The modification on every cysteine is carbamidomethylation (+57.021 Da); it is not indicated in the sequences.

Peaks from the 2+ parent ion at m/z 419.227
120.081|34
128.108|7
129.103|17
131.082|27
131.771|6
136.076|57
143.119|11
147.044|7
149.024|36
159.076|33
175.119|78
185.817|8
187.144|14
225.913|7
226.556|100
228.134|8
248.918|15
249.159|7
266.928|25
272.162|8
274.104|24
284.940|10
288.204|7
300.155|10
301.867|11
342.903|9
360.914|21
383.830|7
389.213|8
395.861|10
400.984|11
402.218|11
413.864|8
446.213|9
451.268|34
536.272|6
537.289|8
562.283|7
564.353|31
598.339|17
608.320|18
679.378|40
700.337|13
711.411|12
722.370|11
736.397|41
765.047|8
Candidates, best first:
1. TGDLYIR [99%]
Mods: none
Molecular formula: C37H60N10O12
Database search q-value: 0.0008
Measured neutral mass: 836.439 Da
Fragment assignments: a2 at 131.082, imm Y at 136.076, b2 at 159.076, y1 at 175.119, b3 at 274.104, y2 at 288.204, y3 at 451.268, y4 at 564.353, y5 at 679.378, y6 at 736.397

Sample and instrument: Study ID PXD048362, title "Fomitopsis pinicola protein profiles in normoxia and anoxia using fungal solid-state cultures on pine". The sample analysed here came from Fomitopsis pinicola. The enzyme used for digestion was trypsin. Acquisition instrument: Orbitrap Exploris 480.